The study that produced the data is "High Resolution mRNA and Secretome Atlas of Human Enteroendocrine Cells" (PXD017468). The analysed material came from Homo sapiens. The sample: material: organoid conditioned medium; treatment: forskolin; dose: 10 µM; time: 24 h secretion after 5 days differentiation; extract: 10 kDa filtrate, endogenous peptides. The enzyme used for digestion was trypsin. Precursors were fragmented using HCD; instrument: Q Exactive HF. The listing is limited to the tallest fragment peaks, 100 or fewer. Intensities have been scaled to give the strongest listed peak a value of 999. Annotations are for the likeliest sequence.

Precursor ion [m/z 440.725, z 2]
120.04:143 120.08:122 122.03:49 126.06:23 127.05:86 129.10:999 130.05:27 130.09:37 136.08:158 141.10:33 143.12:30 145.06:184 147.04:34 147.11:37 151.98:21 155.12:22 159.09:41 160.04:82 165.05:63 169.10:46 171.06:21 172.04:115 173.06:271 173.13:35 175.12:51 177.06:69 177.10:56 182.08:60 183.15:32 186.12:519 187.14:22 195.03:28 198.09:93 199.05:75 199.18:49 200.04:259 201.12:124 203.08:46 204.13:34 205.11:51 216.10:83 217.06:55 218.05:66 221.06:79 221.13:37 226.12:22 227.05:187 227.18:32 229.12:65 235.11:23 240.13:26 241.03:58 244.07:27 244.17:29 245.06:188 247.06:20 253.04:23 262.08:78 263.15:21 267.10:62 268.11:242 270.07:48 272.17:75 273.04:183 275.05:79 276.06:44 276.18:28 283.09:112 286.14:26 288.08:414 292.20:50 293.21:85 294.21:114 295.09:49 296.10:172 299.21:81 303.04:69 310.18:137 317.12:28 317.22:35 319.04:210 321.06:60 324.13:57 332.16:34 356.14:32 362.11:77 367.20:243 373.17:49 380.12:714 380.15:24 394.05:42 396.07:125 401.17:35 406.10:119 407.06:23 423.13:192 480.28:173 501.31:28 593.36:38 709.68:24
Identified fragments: 182.08: y1 +Y | 310.18: y2 +K | 367.20: y3 +G | 480.28: y4 +L | 593.36: y5 +I | 173.06: b2 +DG | 288.08: b3 +D | 401.17: b4 +I | 270.07: b3-18 | 145.06: a2 | 373.17: a4 | 136.08: imm. Y
Interpretation: DGDILGKY 99%
Mods: none; Formula: C39H61N9O14; Theoretical neutral mass: 879.4338 Da; Explained intensity: 18%; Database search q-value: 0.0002; Neutral mass: 879.435 Da